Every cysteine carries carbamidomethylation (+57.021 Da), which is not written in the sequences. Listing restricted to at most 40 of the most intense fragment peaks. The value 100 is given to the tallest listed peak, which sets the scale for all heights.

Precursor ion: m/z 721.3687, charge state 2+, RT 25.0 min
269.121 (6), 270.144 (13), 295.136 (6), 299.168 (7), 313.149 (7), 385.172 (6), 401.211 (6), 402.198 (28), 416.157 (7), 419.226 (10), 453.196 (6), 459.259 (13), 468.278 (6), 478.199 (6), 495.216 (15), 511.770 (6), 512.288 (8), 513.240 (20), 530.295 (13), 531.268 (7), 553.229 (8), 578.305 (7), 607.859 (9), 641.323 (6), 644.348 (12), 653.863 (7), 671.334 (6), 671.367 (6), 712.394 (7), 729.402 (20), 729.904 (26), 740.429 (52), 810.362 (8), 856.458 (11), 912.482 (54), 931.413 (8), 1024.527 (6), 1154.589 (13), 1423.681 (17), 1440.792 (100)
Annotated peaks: y9 at 912.482, y7 at 740.429, b4 at 402.198, b5-NH3 at 513.240, y4 at 459.259, b3-H2O at 270.144, y11 at 1154.589, y5 at 530.295, y8-H2O++ at 419.226, y5-H2O at 512.288, int(NTP) at 313.149, b4-NH3 at 385.172, y10-H2O++ at 511.770
Peptide: TSVNQGDPLANTPK, probability 90%
Modified residues: none; Elemental formula: C60H100N18O23; Calculated monoisotopic mass: 1440.7209 Da; Intensity explained: 42%; Protein: TonB-dependent receptor (CCNA_00028, A0A0H3C5S7); Organism: Caulobacter vibrioides; Measured neutral mass: 1440.723 Da; Termini: one end was not made by the enzyme; Order not shown by the fragments: T1-V3, G6-D7, P8-L9, N11-K14

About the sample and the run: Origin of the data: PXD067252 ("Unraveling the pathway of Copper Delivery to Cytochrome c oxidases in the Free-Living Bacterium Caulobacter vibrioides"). Derived from Caulobacter vibrioides NA1000. Conditions of this sample: strain: NA1000; material: whole cells. Proteolysis was carried out with trypsin. Tandem mass spectra were obtained on timsTOF Pro.